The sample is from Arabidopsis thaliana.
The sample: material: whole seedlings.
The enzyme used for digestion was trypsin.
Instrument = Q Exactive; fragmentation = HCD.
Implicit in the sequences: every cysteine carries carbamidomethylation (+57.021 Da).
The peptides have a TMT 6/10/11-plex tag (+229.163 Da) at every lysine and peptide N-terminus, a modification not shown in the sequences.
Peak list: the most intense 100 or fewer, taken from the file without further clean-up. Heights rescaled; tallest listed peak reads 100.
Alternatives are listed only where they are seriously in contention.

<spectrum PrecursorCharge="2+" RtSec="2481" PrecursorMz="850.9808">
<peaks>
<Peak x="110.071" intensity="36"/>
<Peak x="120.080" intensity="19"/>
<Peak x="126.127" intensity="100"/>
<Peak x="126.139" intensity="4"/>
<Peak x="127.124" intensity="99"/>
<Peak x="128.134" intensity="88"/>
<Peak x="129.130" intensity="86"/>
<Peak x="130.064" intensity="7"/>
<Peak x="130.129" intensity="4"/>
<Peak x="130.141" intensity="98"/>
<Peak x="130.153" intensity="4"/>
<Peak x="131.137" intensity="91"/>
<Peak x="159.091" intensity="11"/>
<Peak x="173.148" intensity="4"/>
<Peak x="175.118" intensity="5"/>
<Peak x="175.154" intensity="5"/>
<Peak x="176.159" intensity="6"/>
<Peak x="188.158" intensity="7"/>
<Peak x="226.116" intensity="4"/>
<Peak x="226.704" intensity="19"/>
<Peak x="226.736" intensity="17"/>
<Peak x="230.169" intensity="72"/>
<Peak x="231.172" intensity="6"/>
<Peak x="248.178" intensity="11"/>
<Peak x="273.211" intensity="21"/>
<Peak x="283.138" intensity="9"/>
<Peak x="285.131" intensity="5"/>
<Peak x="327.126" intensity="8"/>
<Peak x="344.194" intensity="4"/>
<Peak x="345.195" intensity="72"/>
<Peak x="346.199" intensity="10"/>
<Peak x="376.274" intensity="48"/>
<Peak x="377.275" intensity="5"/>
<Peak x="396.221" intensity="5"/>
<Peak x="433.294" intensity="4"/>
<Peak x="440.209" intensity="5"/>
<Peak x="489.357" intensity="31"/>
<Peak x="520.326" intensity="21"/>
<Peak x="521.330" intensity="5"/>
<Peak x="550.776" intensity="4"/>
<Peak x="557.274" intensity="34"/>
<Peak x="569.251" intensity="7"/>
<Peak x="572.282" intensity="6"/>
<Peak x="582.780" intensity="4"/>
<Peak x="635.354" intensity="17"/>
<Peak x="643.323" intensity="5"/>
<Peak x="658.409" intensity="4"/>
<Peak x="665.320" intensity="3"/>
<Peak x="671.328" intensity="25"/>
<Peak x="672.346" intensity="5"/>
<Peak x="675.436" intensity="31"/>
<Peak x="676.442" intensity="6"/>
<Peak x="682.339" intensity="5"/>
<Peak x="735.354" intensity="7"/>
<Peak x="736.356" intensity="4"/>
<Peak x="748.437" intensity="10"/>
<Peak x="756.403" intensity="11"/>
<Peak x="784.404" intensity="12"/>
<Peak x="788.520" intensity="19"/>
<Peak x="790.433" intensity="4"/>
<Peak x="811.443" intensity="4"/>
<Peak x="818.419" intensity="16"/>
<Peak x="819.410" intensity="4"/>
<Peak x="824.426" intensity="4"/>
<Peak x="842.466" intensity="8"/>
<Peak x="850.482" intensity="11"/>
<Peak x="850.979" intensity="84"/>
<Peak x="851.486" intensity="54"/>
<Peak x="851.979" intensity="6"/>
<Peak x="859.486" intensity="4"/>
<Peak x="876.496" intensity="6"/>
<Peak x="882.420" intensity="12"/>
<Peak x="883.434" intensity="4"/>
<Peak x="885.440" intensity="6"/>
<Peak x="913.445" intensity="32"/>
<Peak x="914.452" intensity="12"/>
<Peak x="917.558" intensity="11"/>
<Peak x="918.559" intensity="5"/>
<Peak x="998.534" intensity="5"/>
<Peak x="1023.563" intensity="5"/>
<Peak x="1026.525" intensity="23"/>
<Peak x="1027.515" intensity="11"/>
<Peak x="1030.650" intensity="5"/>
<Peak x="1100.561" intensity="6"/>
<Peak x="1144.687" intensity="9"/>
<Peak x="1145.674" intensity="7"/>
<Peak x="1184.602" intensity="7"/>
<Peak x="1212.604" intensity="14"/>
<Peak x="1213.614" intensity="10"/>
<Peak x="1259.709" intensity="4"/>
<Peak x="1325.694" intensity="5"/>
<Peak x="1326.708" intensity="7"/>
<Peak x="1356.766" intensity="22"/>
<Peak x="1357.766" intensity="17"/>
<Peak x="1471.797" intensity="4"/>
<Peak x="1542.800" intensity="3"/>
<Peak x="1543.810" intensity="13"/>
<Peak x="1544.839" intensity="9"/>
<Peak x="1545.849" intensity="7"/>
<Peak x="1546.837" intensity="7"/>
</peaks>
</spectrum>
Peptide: DPDNLELWLK (99%)
Monoisotopic mass: 1699.9551 Da
Share of listed intensity explained: 75%
Observed mass: 1699.947 Da
Ion assignments:
reporter	126.127
reporter	127.124
reporter	128.134
reporter	129.130
reporter	130.129
reporter	130.141
reporter	131.137
immonium W	159.091
intact tag	230.169
intact tag M+1	231.172
internal-PDN	327.126
b1	345.195
b1 M+1	346.199
y1	376.274
y1 M+1	377.275
internal-PDNL	440.209
y2	489.357
b3	557.274
internal-PDNLE	569.251
y3-NH3	658.409
y3	675.436
y3 M+1	676.442
internal-PDNLEL	682.339
a5	756.403
b5	784.404
y4	788.520
precursor-NH3^2	842.466
precursor^2	850.979
precursor^2 M+1	851.486
precursor^2 M+2	851.979
a6	885.440
b6	913.445
b6 M+1	914.452
y5	917.558
y5 M+1	918.559
a7	998.534
b7	1026.525
b7 M+1	1027.515
y6	1030.650
y7	1144.687
y7 M+1	1145.674
a8	1184.602
b8	1212.604
b8 M+1	1213.614
y8	1259.709
b9	1325.694
b9 M+1	1326.708
y9	1356.766
y9 M+1	1357.766